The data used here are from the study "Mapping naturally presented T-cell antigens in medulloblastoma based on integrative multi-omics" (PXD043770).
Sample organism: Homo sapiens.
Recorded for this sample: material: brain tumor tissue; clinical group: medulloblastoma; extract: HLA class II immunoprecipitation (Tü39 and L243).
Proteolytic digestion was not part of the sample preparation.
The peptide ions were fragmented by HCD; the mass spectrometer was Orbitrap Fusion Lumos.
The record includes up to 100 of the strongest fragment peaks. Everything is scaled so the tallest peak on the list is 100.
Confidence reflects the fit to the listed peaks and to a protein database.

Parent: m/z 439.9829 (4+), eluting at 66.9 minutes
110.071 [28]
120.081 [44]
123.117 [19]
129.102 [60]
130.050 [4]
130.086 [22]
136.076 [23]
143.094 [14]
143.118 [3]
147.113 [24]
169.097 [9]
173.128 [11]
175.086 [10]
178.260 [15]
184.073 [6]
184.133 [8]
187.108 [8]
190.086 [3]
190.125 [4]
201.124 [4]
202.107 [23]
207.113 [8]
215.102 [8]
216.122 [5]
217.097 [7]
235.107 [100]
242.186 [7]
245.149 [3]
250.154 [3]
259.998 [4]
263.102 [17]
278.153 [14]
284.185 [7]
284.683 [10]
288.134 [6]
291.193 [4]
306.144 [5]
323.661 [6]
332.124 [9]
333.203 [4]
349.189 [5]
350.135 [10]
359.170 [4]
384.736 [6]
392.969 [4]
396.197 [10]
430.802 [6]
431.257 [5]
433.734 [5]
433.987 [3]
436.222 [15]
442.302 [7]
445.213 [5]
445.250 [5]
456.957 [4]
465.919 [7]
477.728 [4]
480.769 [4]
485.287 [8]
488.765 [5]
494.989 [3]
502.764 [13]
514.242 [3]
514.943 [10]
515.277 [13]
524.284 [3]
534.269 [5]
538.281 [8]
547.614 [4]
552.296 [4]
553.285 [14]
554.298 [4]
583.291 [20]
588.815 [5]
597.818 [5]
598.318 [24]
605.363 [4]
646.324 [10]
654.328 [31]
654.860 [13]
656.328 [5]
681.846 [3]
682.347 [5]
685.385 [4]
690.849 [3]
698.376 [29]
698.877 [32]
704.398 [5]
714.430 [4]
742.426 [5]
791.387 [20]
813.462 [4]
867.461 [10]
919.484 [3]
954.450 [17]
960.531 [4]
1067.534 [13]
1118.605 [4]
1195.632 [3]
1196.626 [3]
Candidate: VDFSLKLYHAFSAMK
Posterior probability: 0.99
Chemical formula: C83H125N19O21S | Error: +0.4 ppm | Bond coverage: 14 of 14 | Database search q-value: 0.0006 | Neutral mass: 1755.902 Da | Order taken from the database: none
Ions assigned:
ion	m/z
y1-H2O	129.102
imm. F	120.081
y12^2 13C	698.877
y6	654.328
y12^2	698.376
imm. H	110.071
y1	147.113
y10^2	598.318
imm. Y	136.076
y1-NH3	130.086
y5	583.291
y7	791.387
y8	954.450
y4	436.222
y2	278.153
y14^3	553.285
y9	1067.534
y11^2	654.860
y13^3 13C	515.277
y13^3	514.943
y7^2	396.197
internal DFS	350.135
internal DFS-H2O	332.124
b2	215.102
a2	187.108
internal SLKL	442.302
y12^3	465.919
internal AFS-H2O	288.134
internal AFS	306.144
y9^2	534.269
y3	349.189
b9^2	552.296
y8^2	477.728
y10 13C	1196.626
y10	1195.632